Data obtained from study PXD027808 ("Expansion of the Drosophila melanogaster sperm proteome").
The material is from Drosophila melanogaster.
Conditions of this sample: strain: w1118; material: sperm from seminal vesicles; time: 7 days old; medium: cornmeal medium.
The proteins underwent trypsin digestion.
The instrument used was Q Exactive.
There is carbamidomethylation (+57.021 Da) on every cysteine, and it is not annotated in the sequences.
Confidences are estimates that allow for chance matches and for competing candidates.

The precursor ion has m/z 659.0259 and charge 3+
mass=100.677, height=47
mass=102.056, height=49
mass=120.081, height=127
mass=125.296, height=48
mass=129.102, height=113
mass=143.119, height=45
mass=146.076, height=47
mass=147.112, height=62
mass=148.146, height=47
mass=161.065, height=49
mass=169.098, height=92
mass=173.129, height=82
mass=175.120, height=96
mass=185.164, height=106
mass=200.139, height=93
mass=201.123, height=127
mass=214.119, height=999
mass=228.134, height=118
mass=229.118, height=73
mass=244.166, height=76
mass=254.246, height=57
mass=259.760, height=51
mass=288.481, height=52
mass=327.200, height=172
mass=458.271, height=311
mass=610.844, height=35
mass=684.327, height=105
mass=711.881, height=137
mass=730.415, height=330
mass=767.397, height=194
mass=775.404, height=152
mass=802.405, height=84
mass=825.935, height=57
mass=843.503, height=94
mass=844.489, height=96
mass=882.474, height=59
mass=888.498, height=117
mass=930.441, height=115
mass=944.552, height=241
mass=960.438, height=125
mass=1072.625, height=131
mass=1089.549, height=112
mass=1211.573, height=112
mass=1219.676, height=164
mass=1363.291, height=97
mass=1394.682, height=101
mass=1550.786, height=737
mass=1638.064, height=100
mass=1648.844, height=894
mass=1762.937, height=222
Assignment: VNIVESNFQTISGKPVSR 0.99
Precursor mass error: +1.2 ppm
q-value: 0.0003
Neutral mass: 1974.056 Da
Stretches of unproven order: V1-N2, E5-N7, S12-K14, P15-S17
Interpreted peaks: 175.12 y1, 458.27 y4, 730.42 y7, 843.50 y8, 944.55 y9, 1072.63 y10, 1219.68 y11, 775.40 y14++, 1648.84 y15, 214.12 b2, 327.20 b3, 173.13 internal IS-CO, 200.14 internal NI-CO, 201.12 internal IS, 228.13 internal NI, 229.12 internal VE, 102.06 Imm-E, 120.08 Imm-F